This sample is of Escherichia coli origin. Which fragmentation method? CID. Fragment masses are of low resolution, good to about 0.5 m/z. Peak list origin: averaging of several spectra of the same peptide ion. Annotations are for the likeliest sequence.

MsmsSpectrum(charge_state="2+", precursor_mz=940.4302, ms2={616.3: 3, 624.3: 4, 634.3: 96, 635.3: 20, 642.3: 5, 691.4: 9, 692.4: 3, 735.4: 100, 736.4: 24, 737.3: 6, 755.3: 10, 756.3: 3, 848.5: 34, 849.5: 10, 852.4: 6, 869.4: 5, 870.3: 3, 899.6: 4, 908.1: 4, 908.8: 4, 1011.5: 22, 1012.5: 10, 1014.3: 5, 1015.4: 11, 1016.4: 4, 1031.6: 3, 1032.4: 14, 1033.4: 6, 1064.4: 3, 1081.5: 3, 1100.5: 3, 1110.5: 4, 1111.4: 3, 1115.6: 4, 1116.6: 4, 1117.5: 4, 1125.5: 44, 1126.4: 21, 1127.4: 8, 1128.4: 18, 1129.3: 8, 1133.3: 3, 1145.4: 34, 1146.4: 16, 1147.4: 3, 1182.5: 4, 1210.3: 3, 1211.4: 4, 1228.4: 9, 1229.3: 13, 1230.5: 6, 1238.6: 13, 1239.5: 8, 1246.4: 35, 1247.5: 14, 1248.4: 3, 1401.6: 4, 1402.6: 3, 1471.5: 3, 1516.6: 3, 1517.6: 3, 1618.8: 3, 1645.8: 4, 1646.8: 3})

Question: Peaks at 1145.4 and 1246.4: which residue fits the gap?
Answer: The match is threonine (T): gap 101.0, residue mass 101.0.

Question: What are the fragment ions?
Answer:
634.3: y5
735.4: y6 +T
848.5: y7 +I
1011.5: y8 +Y
1125.5: y9 +N
1238.6: y10 +I
1401.6: y11 +Y
1645.8: y13 +ED
642.3: b5
755.3: b6 +I
869.4: b7 +N
1032.4: b8 +Y
1145.4: b9 +I
1246.4: b10 +T
1471.5: b12 +PQ
1618.8: b13 +F
616.3: y5-H2O
624.3: b5-H2O
852.4: b7-NH3
1014.3: b8-H2O
1015.4: b8-NH3
1128.4: b9-NH3
1228.4: b10-H2O
1117.5: a9
635.3: y5 isotope
736.4: y6 isotope
756.3: b6 isotope
849.5: y7 isotope
870.3: b7 isotope
1012.5: y8 isotope
1016.4: b8-NH3 isotope
1033.4: b8 isotope
1126.4: y9 isotope
1129.3: b9-NH3 isotope
1146.4: b9 isotope
1239.5: y10 isotope
1247.5: b10 isotope
1402.6: y11 isotope
1646.8: y13 isotope

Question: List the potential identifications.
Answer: SM(ox)EDYINYITPQFSR (almost certain, 99%)

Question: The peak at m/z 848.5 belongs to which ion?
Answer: That peak, m/z 848.5, is y7: the last 7 residues (ITPQFSR), charge 1+.

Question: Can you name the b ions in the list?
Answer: b5, b6, b7, b8, b9, b10, b12 and b13.

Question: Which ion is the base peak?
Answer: You are looking at y6 at m/z 735.4, which corresponds to the last 6 residues (TPQFSR), charge 1+.